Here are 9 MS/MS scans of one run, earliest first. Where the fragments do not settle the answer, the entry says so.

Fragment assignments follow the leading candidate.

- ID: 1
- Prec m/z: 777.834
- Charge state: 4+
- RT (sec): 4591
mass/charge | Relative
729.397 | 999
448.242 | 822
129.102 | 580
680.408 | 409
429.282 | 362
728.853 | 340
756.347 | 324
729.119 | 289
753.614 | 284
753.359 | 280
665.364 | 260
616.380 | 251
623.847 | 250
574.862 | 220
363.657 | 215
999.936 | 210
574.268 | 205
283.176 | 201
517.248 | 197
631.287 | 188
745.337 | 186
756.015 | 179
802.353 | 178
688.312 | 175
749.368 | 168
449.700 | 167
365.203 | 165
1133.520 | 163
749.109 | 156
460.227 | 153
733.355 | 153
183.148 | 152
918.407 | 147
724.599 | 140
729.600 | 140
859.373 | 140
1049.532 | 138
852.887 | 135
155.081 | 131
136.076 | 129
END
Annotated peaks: y_6 (460.227), y_7 (517.248), y_8 (574.268), y_9 (631.287), y_10 (688.312), y_11 (745.337), y_12 (802.353), y_13 (859.373), b_3 (365.203), b_8^2 (449.700), y_23-H3PO4^2 (852.887), y_24-H3PO4^2 (918.407), y_25-H3PO4^2 (999.936), y_28-H3PO4^2 (1133.520), b_4-H3PO4 (448.242), b_6-H2O^2 (363.657), Y immonium (136.076)
Candidates:
1. RAHT[+79.9663]PTPGIYMGRPTHS[+79.9663]GGGGGGGGGGGGGGGGR selected as M+1 (confidence 50%)
2. RAHT[+79.9663]PTPGIYMGRPT[+79.9663]HSGGGGGGGGGGGGGGGGR selected as M+1 (confidence 25%)
3. RAHTPT[+79.9663]PGIYMGRPTHS[+79.9663]GGGGGGGGGGGGGGGGR selected as M+1 (confidence 5%)
4. none of these (confidence 20%)
The doubt is over which residue is modified.
Protein: Transformer-2 protein homolog alpha (TRA2A, Q13595)

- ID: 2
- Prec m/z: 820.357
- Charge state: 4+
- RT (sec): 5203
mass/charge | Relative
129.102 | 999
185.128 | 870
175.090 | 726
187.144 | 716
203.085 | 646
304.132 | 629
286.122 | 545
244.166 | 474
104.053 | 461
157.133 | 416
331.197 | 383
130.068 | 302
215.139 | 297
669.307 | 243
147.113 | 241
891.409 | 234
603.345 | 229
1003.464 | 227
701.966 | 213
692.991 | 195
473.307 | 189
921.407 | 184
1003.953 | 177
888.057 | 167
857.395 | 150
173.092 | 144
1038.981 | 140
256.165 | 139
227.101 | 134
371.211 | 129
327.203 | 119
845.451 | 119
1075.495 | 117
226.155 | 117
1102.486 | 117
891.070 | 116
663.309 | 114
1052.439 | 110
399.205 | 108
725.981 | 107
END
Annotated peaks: y_1 (147.113), y_2 (244.166), y_3 (331.197), y_6 (603.345), y_8 (845.451), y_10 (1075.495), b_2 (203.085), b_3 (304.132), y_1-H2O (129.102), y_2-H2O (226.155), b_3-H2O (286.122), b_4-H2O (399.205), a_2 (175.090), M immonium (104.053)
Candidates:
1. MATLTSGGEKPNKDLES[+79.9663]C[+57.0215]SDDDNQGSKSPK selected as M+2 (confidence 30%)
2. MATLTSGGEKPNKDLESC[+57.0215]S[+79.9663]DDDNQGSKSPK selected as M+2 (confidence 25%)
3. MATLTS[+79.9663]GGEKPNKDLESC[+57.0215]SDDDNQGSKSPK selected as M+2 (confidence 20%)
4. MATLTSGGEKPN[+0.9840]KDLESC[+57.0215]S[+79.9663]DDDNQGSKSPK selected as M+1 (confidence 5%)
5. none of these (confidence 20%)
Protein: G patch domain-containing protein 4 (GPATCH4, Q5T3I0)

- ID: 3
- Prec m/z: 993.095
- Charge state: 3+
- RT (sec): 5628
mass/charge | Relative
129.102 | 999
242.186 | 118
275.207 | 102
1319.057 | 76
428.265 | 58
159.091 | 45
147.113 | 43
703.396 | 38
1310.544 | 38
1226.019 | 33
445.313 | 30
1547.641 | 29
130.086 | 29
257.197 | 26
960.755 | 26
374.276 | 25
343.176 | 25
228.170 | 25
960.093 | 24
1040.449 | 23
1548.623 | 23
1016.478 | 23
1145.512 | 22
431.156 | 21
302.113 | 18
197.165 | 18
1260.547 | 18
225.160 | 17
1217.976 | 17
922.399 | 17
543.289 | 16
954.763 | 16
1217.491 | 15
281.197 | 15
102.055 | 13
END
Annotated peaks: nothing assigned
Candidates: none found

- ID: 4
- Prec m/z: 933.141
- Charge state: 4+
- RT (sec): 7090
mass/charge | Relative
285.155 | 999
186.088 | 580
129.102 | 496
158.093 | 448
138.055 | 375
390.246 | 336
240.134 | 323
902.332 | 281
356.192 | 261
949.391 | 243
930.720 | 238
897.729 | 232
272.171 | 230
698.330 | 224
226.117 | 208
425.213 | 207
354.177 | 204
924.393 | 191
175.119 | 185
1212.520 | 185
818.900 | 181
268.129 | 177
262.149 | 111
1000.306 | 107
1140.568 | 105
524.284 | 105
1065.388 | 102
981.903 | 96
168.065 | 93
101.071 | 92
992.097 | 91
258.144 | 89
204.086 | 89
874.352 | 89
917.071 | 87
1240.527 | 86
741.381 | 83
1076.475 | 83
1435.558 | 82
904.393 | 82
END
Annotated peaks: y_1 (175.119), y_2 (262.149), y_3 (390.246), y_27^3 (930.720), b_2 (186.088), b_3 (285.155), b_4 (356.192), y_15-H3PO4^2 (874.352), y_18-H3PO4^2 (981.903), y_23-H3PO4^2 (1212.520), y_28-NH3^2 (1435.558), b_3-NH3 (268.129), b_5-H2O (425.213), b_6-H2O (524.284), a_2 (158.093), int(VAS-H2O) (240.134), int(VAS) (258.144), Q immonium (101.071)
Candidates:
1. NAVASVQNGPGGGPSSSSIGSAS[+79.9663]KSDESS[+79.9663]TEETDKSR selected as M+2 (confidence 5%)
2. NAVASVQNGPGGGPSSSSIGSAS[+79.9663]KSDESSTEET[+79.9663]DKSR selected as M+2 (confidence 5%)
3. NAVASVQNGPGGGPSSSSIGSAS[+79.9663]KSDES[+79.9663]STEETDKSR selected as M+2 (confidence 5%)
4. NAVASVQNGPGGGPSSSSIGSASKS[+79.9663]DESS[+79.9663]TEETDKSR selected as M+2 (confidence 5%)
5. none of these (confidence 80%)
The doubt is over which residue is modified.

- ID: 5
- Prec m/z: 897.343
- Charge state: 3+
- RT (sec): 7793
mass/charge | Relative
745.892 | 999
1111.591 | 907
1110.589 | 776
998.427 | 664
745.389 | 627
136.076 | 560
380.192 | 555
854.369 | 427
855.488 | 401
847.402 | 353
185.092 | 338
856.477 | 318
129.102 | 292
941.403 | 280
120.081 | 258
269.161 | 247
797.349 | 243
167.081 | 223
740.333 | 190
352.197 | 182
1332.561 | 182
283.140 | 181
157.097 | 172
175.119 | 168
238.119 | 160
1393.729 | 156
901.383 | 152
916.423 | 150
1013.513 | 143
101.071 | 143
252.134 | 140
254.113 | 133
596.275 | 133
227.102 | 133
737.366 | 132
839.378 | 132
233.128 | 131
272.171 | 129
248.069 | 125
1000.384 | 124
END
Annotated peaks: y_1 (175.119), y_6 (596.275), y_8 (740.333), y_9 (797.349), y_10 (854.369), y_11 (941.403), y_12 (998.427), y_16 (1332.561), F immonium (120.081), Y immonium (136.076)
Candidates:
1. GGS[+79.9663]FGGRSSGS[+79.9663]PYGGGYGSGGGSGGYGSR selected as M+1 (confidence 35%)
2. GGSFGGRS[+79.9663]SGS[+79.9663]PYGGGYGSGGGSGGYGSR selected as M+1 (confidence 15%)
3. GGSFGGRSS[+79.9663]GS[+79.9663]PYGGGYGSGGGSGGYGSR selected as M+1 (confidence 15%)
4. GGS[+79.9663]FGGRSS[+79.9663]GSPYGGGYGSGGGSGGYGSR selected as M+1 (confidence 5%)
5. none of these (confidence 30%)
The doubt is over which residue is modified.

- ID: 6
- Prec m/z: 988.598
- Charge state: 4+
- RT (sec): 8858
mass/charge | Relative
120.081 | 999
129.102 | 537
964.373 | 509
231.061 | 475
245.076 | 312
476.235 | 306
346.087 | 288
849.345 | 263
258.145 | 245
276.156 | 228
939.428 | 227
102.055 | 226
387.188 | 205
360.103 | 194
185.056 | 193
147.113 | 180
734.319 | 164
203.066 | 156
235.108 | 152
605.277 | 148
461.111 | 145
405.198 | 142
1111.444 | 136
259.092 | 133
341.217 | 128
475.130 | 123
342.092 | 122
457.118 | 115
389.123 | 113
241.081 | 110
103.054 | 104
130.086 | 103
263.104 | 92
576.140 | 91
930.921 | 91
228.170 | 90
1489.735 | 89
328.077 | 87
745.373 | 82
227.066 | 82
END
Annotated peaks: y_1 (147.113), y_2 (276.156), y_3 (405.198), y_4 (476.235), y_5 (605.277), y_6 (734.319), y_7 (849.345), y_8 (964.373), y_9 (1111.444), b_2 (228.170), y_1-H2O (129.102), y_1-NH3 (130.086), y_2-H2O (258.145), y_3-H2O (387.188), int(DD-CO) (203.066), int(DE-H2O) (227.066), int(DD) (231.061), int(DF-CO) (235.108), int(EE-H2O) (241.081), int(DE) (245.076), int(EE) (259.092), int(DF) (263.104), int(DED-H2O) (342.092), int(DDD) (346.087), int(DED) (360.103), int(DDDD) (461.111), int(DEDD) (475.130), E immonium (102.055), F immonium (120.081)
Candidates:
1. VKLAADEDDDDDDEEDDDEDDDDDDFDDEEAEEK selected as M+1 (confidence 90%)
Chemical formula: C153H216N36O87
Matched intensity: 84%
Protein: Nucleophosmin (NPM1, P06748)

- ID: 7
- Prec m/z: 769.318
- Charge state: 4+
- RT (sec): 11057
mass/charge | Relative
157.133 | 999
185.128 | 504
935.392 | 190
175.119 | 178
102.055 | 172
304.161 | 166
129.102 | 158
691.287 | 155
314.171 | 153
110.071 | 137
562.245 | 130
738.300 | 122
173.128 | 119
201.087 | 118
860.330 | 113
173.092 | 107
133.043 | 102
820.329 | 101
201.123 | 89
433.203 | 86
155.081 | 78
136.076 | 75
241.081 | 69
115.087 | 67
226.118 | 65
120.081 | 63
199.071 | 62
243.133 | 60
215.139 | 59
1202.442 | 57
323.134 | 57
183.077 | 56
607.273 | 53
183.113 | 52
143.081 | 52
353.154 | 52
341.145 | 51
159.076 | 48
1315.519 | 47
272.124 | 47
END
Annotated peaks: y_1 (175.119), y_2 (304.161), y_3 (433.203), y_4 (562.245), y_5 (691.287), y_6 (820.329), b_2 (185.128), b_3 (314.171), a_2 (157.133), int(AA-CO) (115.087), int(AA) (143.081), int(EA-CO) (173.092), int(LS-CO) (173.128), int(EA-H2O) (183.077), int(LS-H2O) (183.113), int(EA) (201.087), int(LS) (201.123), int(LE-CO) (215.139), int(LE) (243.133), int(EAA) (272.124), int(SQH) (353.154), E immonium (102.055), H immonium (110.071), C(cam) immonium (133.043)
Candidates:
1. ALEAAS[+79.9663]LSQHPPSLC[+57.0215]IS[+79.9663]DSEEEEEER selected as M+1 (confidence 15%)
2. ALEAAS[+79.9663]LSQHPPSLC[+57.0215]ISDS[+79.9663]EEEEEER selected as M+1 (confidence 15%)
3. ALEAAS[+79.9663]LSQHPPS[+79.9663]LC[+57.0215]ISDSEEEEEER selected as M+1 (confidence 10%)
4. ALEAASLS[+79.9663]QHPPSLC[+57.0215]IS[+79.9663]DSEEEEEER selected as M+1 (confidence 10%)
5. none of these (confidence 50%)
The doubt is over which residue is modified.

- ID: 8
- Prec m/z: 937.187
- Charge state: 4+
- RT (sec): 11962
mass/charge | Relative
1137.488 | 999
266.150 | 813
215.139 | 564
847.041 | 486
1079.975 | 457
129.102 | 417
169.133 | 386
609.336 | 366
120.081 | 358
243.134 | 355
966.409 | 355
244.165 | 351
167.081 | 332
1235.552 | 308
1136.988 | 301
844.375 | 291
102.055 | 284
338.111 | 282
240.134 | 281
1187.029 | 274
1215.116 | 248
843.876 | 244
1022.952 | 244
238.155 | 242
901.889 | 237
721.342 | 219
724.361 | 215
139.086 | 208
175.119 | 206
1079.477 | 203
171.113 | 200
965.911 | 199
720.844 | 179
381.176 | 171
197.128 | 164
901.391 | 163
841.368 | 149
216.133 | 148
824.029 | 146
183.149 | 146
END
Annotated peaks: y_2 (244.165), b_2 (243.134), y_1-H2O (129.102), y_12-H2O^2 (721.342), y_21-H3PO4^2 (1215.116), b_8-NH3 (841.368), a_2 (215.139), E immonium (102.055), F immonium (120.081)
Candidates:
1. IEDSGENLETEPLESQDRELLDTSFEDLS[+79.9663]KPK selected as M+2 (confidence 30%)
2. IEDSGENLETEPLESQDRELLDTS[+79.9663]FEDLSKPK selected as M+2 (confidence 10%)
3. IEDSGENLETEPLES[+79.9663]QDRELLDTSFEDLSKPK selected as M+2 (confidence 10%)
4. none of these (confidence 50%)
The doubt is over which residue is modified.

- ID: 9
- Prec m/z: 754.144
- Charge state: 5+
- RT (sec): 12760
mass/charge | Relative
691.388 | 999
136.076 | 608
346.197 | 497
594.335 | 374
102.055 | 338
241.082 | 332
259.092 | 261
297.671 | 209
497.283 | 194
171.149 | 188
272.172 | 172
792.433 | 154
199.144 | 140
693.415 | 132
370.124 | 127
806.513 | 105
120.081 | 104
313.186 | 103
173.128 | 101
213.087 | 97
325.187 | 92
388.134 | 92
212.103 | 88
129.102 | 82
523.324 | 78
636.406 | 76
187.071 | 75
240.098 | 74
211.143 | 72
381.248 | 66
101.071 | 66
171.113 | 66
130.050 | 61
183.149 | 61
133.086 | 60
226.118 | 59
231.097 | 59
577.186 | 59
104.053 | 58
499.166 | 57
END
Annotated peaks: y_2 (272.172), y_4 (497.283), y_5 (594.335), y_5^2 (297.671), y_6 (691.388), y_6^2 (346.197), y_7 (792.433), b_2 (199.144), b_3 (313.186), b_5 (523.324), b_6 (636.406), b_8 (806.513), a_2 (171.149), int(IG) (171.113), int(PL-CO) (183.149), int(GE) (187.071), int(PL) (211.143), int(NP) (212.103), int(PQ) (226.118), int(EE-CO) (231.097), int(EE-H2O) (241.082), int(EE) (259.092), int(NPL) (325.187), int(EEE-H2O) (370.124), int(PLIG) (381.248), int(EEE) (388.134), Q immonium (101.071), E immonium (102.055), Y immonium (136.076)
Candidates:
1. VVNPLIGLLGEYGGDS[+79.9663]DYEEEEEEEQTPPPQPR selected as M+1 (confidence 35%)
2. VVNPLIGLLGEY[+79.9663]GGDSDYEEEEEEEQTPPPQPR selected as M+1 (confidence 25%)
3. VVNPLIGLLGEYGGDSDY[+79.9663]EEEEEEEQTPPPQPR selected as M+1 (confidence 25%)
4. none of these (confidence 15%)
The doubt is over which residue is modified.
Protein: RNA-binding protein 6 (RBM6, P78332)

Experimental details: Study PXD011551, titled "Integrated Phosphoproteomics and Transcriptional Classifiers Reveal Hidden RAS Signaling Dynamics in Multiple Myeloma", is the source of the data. The sample comes from Homo sapiens. Phosphoproteomics of human multiple myeloma cell lines to study RAS-related signaling. Here two lines, MM.1S and AMO-1, are profiled in three biological replicates each, label-free. Conditions of this sample: health: multiple myeloma; strain: AMO-1; extract: phosphopeptide enrichment (Fe3+-IMAC). Digestion enzyme: trypsin. The mass spectrometer used was Q Exactive Plus, with HCD as the fragmentation method.